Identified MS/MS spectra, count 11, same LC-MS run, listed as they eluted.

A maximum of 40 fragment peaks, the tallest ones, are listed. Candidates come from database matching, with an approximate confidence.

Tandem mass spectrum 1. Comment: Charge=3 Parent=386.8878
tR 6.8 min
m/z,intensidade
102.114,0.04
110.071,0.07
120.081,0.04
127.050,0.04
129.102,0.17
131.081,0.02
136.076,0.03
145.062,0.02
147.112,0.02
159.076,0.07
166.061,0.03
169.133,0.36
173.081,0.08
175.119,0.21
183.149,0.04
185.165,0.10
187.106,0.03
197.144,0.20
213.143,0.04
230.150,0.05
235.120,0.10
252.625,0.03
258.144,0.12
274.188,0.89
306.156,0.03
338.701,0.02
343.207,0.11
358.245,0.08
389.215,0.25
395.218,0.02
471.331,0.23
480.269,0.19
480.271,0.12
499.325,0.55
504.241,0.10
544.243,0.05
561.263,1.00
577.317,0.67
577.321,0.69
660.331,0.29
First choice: KTGVIVGDDVR
How sure: near certain
Peak labels: 175.119 = y1, 274.188 = y2, 389.215 = y3, 504.241 = y4, 252.625 = y4^2+, 561.263 = y5, 660.331 = y6, 230.150 = b2, 499.325 = b5, 471.331 = a5, 131.081 = int. TG-CO, 159.076 = int. TG, 258.144 = int. TGV

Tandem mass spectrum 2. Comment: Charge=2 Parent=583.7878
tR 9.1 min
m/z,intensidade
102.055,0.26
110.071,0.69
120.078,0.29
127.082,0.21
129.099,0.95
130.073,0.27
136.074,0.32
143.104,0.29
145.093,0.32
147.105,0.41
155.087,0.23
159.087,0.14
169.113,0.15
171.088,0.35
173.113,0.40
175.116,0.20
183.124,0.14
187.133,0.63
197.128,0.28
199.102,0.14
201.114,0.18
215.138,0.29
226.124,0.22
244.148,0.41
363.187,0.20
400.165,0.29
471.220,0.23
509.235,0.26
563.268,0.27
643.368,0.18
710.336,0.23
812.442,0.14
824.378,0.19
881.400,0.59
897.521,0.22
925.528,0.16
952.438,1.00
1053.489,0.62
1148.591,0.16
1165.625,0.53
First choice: ITAGNFAESEK
How sure: near certain
Peak labels: 363.187 = y3, 563.268 = y5, 710.336 = y6, 824.378 = y7, 881.400 = y8, 952.438 = y9, 1053.489 = y10, 215.138 = b2, 197.128 = b2-H2O, 102.055 = imm. E

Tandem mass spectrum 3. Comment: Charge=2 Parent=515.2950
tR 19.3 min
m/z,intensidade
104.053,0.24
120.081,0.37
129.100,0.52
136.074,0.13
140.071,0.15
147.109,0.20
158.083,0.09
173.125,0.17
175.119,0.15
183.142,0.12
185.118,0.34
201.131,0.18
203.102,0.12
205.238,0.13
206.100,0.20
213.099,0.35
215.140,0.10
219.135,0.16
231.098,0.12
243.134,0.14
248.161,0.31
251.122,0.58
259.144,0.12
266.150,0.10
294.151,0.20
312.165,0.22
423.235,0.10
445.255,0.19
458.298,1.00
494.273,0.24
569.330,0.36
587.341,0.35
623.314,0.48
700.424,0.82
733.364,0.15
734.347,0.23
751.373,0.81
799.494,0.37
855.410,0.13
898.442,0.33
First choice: ETVLEPITK
How sure: near certain
Peak labels: 248.161 = y2, 458.298 = y4, 587.341 = y5, 700.424 = y6, 799.494 = y7, 231.098 = b2, 569.330 = y5-H2O, 203.102 = a2

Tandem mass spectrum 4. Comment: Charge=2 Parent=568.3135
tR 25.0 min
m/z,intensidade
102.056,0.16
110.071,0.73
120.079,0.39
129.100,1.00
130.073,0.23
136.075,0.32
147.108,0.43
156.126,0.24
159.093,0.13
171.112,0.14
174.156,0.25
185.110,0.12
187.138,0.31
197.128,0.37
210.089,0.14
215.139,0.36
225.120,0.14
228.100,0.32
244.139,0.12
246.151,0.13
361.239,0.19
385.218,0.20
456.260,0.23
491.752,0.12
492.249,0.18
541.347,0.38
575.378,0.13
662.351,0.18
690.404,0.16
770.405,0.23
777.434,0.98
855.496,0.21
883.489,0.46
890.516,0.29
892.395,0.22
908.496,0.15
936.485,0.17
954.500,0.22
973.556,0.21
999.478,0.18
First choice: GSTLSDTITIK
How sure: near certain
Peak labels: 361.239 = y3, 575.378 = y5, 690.404 = y6, 777.434 = y7, 890.516 = y8, 973.556 = y9-H2O, 228.100 = b3-H2O

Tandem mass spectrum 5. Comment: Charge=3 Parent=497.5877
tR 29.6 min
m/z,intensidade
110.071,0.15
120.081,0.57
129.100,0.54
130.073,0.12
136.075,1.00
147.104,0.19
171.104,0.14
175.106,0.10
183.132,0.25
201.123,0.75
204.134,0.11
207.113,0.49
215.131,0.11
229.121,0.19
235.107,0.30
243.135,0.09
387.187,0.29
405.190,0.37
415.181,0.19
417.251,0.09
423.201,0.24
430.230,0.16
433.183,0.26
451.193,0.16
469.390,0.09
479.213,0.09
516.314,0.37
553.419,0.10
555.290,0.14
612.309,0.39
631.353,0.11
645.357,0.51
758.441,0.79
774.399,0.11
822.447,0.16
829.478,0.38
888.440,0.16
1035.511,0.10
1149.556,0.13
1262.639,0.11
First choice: DLLNFNTDKPEGK
How sure: near certain
Peak labels: 204.134 = y2, 430.230 = y4, 774.399 = y7, 888.440 = y8, 1035.511 = y9, 1149.556 = y10, 1262.639 = y11, 229.121 = b2, 201.123 = a2, 120.081 = imm. F

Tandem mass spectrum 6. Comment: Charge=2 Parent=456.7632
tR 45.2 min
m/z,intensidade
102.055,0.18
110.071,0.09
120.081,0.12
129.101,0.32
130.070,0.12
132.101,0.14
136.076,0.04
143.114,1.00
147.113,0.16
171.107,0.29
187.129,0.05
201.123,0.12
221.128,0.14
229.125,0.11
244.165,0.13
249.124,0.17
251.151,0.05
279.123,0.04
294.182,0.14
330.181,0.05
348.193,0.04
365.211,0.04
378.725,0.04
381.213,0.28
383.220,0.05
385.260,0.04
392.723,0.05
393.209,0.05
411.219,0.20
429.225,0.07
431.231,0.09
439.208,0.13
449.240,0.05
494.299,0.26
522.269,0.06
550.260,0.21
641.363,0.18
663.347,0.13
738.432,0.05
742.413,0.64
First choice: AVTFLSFK
How sure: near certain
Peak labels: 147.113 = y1, 294.182 = y2, 381.213 = y3, 494.299 = y4, 641.363 = y5, 742.413 = y6, 129.101 = y1-H2O, 244.165 = a3, 330.181 = int. VTF-H2O, 348.193 = int. VTF, 449.240 = int. TFLS, 120.081 = imm. F

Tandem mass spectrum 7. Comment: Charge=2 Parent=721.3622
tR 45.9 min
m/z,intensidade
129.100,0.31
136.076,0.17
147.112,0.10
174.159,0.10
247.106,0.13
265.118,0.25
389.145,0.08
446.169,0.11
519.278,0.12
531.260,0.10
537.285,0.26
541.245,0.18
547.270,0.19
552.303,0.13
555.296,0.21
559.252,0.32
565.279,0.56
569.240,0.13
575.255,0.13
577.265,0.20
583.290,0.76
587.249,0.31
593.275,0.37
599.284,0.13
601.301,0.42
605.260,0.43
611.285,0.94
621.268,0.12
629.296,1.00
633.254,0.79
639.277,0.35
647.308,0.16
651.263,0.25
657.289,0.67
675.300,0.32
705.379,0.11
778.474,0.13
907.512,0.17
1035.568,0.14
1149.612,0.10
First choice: EYNGAELIELYK
How sure: very likely
Peak labels: 147.112 = y1, 552.303 = y4, 778.474 = y6, 907.512 = y7, 1035.568 = y9, 1149.612 = y10, 389.145 = b3-H2O, 446.169 = b4-H2O, 265.118 = a2, 136.076 = imm. Y

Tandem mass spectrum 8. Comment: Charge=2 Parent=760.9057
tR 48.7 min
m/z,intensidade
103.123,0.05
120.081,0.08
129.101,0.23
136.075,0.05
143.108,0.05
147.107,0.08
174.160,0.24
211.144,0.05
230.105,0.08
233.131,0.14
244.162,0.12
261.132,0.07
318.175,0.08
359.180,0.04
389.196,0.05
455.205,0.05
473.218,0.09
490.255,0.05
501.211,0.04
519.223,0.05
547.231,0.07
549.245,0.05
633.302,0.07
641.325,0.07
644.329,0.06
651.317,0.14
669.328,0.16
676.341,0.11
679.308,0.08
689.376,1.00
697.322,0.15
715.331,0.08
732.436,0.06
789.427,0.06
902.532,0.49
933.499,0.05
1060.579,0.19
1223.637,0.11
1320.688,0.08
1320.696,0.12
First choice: TVPYGTLIWATGNK
How sure: near certain
Peak labels: 318.175 = y3, 490.255 = y5, 676.341 = y6, 789.427 = y7, 1060.579 = y10, 1223.637 = y11, 1320.696 = y12, 129.101 = y1-H2O, 136.075 = imm. Y

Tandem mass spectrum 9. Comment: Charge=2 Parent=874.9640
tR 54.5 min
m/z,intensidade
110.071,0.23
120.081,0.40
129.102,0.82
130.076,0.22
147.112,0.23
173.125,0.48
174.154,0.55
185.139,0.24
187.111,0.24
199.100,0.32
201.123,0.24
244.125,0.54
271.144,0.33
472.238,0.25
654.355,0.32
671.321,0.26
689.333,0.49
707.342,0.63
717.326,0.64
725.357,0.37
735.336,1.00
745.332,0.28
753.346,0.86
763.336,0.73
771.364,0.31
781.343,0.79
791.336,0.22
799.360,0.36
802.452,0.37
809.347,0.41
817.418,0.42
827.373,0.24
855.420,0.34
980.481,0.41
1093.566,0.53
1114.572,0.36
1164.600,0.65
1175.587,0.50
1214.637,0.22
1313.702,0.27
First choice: SGVLDLALYYHGLAEK
How sure: near certain
Peak labels: 147.112 = y1, 654.355 = y6, 817.418 = y7, 980.481 = y8, 1093.566 = y9, 1164.600 = y10, 472.238 = b5, 129.102 = y1-H2O, 110.071 = imm. H

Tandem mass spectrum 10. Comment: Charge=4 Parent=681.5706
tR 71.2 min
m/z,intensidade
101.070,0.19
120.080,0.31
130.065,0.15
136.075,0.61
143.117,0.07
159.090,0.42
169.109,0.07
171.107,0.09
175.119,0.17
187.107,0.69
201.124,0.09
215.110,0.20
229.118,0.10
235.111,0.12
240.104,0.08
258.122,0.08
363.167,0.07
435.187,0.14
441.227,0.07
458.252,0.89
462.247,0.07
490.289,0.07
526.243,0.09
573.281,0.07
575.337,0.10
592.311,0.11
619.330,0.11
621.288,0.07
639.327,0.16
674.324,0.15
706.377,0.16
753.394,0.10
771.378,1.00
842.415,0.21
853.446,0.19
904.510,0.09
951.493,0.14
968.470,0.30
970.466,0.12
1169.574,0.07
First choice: DVYGIAWASNWQYAQQAPTDPWR
How sure: very likely
Peak labels: 175.119 = y1, 458.252 = y3, 573.281 = y4, 674.324 = y5, 771.378 = y6, 842.415 = y7, 970.466 = y8, 1169.574 = y10, 435.187 = b4, 441.227 = y3-NH3, 187.107 = a2, 258.122 = int. AW, 363.167 = int. QYA, 101.070 = imm. Q, 136.075 = imm. Y, 159.090 = imm. W

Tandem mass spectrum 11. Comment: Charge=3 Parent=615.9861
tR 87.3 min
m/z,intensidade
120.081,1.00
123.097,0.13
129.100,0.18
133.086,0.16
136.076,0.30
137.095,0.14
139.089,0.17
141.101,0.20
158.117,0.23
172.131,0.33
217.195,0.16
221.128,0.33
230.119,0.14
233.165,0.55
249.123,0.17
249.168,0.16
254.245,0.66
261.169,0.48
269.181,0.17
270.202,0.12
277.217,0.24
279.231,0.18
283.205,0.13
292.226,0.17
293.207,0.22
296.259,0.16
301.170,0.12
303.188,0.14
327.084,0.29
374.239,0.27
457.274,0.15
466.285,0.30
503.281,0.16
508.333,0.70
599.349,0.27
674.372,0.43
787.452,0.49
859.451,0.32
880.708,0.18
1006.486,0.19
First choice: LFLGVYFM[Oxidation]DQIEAGVK
How sure: very likely
Peak labels: 503.281 = y5, 859.451 = y8, 1006.486 = y9, 374.239 = b3, 599.349 = y6-NH3, 233.165 = a2, 120.081 = imm. F, 136.076 = imm. Y

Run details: Proteins were cut into peptides with trypsin.